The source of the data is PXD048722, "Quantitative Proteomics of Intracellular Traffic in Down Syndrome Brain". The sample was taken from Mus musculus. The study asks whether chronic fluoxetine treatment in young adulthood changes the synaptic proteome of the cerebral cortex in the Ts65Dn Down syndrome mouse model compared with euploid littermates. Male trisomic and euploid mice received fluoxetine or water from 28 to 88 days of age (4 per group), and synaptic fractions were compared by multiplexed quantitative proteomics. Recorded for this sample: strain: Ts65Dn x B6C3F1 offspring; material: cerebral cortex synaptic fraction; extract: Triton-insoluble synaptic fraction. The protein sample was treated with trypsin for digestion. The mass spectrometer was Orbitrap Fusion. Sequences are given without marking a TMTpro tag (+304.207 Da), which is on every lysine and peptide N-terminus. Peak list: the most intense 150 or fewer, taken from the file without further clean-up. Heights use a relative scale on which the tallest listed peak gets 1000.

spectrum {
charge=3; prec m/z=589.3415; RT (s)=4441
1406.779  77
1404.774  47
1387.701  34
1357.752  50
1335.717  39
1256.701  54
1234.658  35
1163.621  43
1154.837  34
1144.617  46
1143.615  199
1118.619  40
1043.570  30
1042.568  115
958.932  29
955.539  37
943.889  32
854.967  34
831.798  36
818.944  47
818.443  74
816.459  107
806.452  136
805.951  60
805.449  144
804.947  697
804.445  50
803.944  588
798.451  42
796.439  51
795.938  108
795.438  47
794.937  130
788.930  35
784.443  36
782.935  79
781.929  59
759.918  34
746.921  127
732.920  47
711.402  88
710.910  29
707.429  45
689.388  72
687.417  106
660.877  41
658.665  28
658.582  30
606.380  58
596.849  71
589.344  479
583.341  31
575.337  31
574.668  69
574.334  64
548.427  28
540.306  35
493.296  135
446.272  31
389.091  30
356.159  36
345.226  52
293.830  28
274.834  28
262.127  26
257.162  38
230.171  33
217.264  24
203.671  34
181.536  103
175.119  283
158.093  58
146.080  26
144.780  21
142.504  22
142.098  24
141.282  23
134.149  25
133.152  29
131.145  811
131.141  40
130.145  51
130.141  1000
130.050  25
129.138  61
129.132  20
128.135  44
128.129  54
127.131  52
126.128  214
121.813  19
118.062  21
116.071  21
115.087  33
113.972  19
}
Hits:
- STITSREIQTAVR (near certain)
Modifications: only the fixed ones | Formula: C68[13C]7H133N21[15N]2O25 | Error: +0.5 ppm
What each peak is: 175.119 y1 | 345.226 y3 | 446.272 y4 | 574.334 y5 | 687.417 y6 | 816.459 y7 | 493.296 b2 | 606.380 b3 | 707.429 b4 | 540.306 b7++ | 596.849 b8++ | 660.877 b9++ | 711.402 b10++ | 746.921 b11++ | 158.093 y1-NH3 | 257.162 y2-NH3 | 798.451 y7-H2O | 955.539 y8-NH3 | 1042.568 y9-NH3 | 1143.615 y10-NH3 | 1256.701 y11-NH3 | 1357.752 y12-NH3 | 1404.774 b10-NH3 | 583.341 parent-H2O+++ | 589.344 parent+++ | 126.128 tag reporter | 127.131 tag reporter | 128.129 tag reporter | 128.135 tag reporter | 129.132 tag reporter | 129.138 tag reporter | 130.141 tag reporter | 130.145 tag reporter | 131.141 tag reporter | 131.145 tag reporter | 133.152 tag reporter | 134.149 tag reporter | 575.337 y5 isotope | 1043.570 y9-NH3 isotope | 1144.617 y10-NH3 isotope